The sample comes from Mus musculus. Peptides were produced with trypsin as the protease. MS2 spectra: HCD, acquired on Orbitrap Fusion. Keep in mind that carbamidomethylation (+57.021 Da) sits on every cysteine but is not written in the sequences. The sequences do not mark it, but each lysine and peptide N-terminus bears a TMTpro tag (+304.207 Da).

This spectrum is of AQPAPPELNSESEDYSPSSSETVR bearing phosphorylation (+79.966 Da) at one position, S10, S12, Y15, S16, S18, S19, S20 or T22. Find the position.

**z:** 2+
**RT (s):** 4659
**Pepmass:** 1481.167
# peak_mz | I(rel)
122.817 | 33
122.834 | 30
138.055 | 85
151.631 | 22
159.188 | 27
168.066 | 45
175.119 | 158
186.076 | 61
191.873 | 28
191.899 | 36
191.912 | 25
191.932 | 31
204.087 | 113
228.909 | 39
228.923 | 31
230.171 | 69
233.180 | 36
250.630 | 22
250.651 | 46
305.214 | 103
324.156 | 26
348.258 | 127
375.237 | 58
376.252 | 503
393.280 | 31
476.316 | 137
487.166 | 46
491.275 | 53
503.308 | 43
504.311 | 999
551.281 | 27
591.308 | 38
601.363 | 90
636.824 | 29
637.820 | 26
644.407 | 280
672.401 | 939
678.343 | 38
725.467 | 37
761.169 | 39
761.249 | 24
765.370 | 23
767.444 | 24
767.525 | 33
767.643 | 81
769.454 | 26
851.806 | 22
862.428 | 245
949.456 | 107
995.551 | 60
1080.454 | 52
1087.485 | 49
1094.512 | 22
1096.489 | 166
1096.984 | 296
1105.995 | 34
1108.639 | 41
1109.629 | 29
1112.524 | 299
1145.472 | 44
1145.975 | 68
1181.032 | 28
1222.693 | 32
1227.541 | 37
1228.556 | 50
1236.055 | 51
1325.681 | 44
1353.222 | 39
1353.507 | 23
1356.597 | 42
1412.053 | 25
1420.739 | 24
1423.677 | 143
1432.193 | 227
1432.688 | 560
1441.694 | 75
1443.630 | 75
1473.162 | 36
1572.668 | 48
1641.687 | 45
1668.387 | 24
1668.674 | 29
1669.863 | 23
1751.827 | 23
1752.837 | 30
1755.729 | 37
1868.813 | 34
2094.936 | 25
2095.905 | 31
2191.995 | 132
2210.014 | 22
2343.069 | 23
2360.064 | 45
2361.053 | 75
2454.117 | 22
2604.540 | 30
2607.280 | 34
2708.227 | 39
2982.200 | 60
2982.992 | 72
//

The modification sits at S10, so the peptide is AQPAPPELNS(ph)ESEDYSPSSSETVR. Ion(s) y13 at 1443.630 and y14 at 1572.668: match for S10, no match for S12. What is seen for y10 at 1112.524, y13 at 1443.630 and y14 at 1572.668 fits S10 and does not fit Y15. A fit to y9 at 949.456, y10 at 1112.524 and y13 at 1443.630 is obtained with S10 and not with S16.

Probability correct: 99%
Peaks accounted for: b2 = 504.311; b4 = 672.401; precursor-H3PO4++ iso1 = 1432.688; b1 = 376.252; y10 = 1112.524; y20-H3PO4++ iso1 = 1096.984; a4 = 644.407; y8 = 862.428; precursor-H3PO4++ = 1432.193; y20-H3PO4++ = 1096.489; y1 = 175.119; a2 = 476.316; a1 = 348.258; y9 = 949.456; cleaved tag = 305.214; b3 = 601.363; y13 = 1443.630; b20-H3PO4 iso1 = 2361.053; y20++ iso1 = 1145.975; b7 = 995.551; y3 = 375.237; y14 = 1572.668; b20-H3PO4 = 2360.064; y15-H3PO4 = 1641.687; y20++ = 1145.472; y12 = 1356.597; b8 = 1108.639; y5 = 591.308; y6 = 678.343; y16-H3PO4 = 1755.729; y11 = 1227.541; y17-H3PO4 = 1868.813; b14-H3PO4 iso1 = 1752.837; int. PPELN = 551.281; b5 = 769.454; int. PPE = 324.156; b11-H3PO4 = 1420.739; y7 = 765.370; b14-H3PO4 = 1751.827; y10-H2O = 1094.512